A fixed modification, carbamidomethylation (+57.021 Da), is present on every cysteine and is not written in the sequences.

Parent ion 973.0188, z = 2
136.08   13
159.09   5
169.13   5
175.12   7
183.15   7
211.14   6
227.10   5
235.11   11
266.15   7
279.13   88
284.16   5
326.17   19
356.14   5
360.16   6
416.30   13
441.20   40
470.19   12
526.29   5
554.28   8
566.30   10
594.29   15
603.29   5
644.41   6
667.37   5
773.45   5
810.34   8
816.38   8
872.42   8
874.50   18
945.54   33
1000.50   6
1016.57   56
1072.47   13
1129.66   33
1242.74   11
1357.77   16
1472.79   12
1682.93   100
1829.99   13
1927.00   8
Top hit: DFPLDDLLAATELDKIR
Confidence in the match: secure
Other possibilities: none close
Formula: C87H141N21O29; Calculated mass: 1944.0204 Da; Mass error: +1.4 ppm; Explained intensity: 67%; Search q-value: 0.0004; Measured neutral mass: 1944.023 Da
Fragment assignments:
175.12 y_1
183.15 int. PL-CO
211.14 int. PL
235.11 a_2
326.17 int. PLD
360.16 b_3
416.30 y_3
441.20 int. PLDD
554.28 int. PLDDL
644.41 y_5
667.37 int. PLDDLL
773.45 y_6
816.38 b_7
874.50 y_7
945.54 y_8
1000.50 b_9
1016.57 y_9
1129.66 y_10
1242.74 y_11
1357.77 y_12
1472.79 y_13
1682.93 y_15
1829.99 y_16

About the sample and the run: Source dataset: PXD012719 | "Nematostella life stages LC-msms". Species sampled: Nematostella vectensis. Protein cleavage by trypsin. For these measurements the instrument was Q Exactive. Fragment m/z values are singly charged equivalents where a charge could be assigned, and as recorded otherwise.